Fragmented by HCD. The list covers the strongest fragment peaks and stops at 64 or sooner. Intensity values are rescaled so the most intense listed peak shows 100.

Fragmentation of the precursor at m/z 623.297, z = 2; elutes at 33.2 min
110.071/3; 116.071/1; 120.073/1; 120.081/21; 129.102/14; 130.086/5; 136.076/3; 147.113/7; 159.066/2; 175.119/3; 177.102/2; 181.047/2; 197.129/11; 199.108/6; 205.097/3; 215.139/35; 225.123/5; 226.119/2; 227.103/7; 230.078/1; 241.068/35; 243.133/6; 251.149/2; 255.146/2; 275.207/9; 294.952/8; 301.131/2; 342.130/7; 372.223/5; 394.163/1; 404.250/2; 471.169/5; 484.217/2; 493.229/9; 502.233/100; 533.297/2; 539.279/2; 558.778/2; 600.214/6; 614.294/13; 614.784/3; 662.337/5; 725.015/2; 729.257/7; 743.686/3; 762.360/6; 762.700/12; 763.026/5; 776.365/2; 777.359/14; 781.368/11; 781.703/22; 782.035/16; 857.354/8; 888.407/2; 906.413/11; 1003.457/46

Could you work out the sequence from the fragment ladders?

The neutral mass calculated from the precursor m/z 623.297 and charge 2+ is 1244.579 Da.

y ions, from the C-terminus, starting at water plus a proton (19.018):
y1 147.113: +128.095 = K
y2 275.207: +128.094 = K
y3 404.250: +129.043 = E
y4 533.297: +129.047 = E
y5 662.337: +129.040 = E
y6 777.359: +115.022 = D
y7 906.413: +129.054 = E
y8 1003.457: +97.044 = P
From the last y ion to the whole peptide (MH+): 242.13 = maybe E + L/I, or K + N; order not shown

These singly charged ions give only part of the sequence: [242.13]PEDEEEKK.

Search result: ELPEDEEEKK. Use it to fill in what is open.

242.13: EL, 242.127 by calculation
The whole peptide comes to 1244.577 Da, against 1244.579 measured.

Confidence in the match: 99%
Interpreted peaks:
147.11 → y1
275.21 → y2
404.25 → y3
533.30 → y4
662.34 → y5
777.36 → y6
906.41 → y7
1003.46 → y8
502.23 → y8++
558.78 → y9++
243.13 → b2
129.10 → y1-H2O
130.09 → y1-NH3
493.23 → y8-H2O++
225.12 → b2-H2O
215.14 → a2
614.29 → precursor-H2O++
614.78 → precursor-NH3++
199.11 → int(PE-CO)
227.10 → int(PE)
342.13 → int(PED)
471.17 → int(PEDE)
600.21 → int(PEDEE)
729.26 → int(PEDEEE)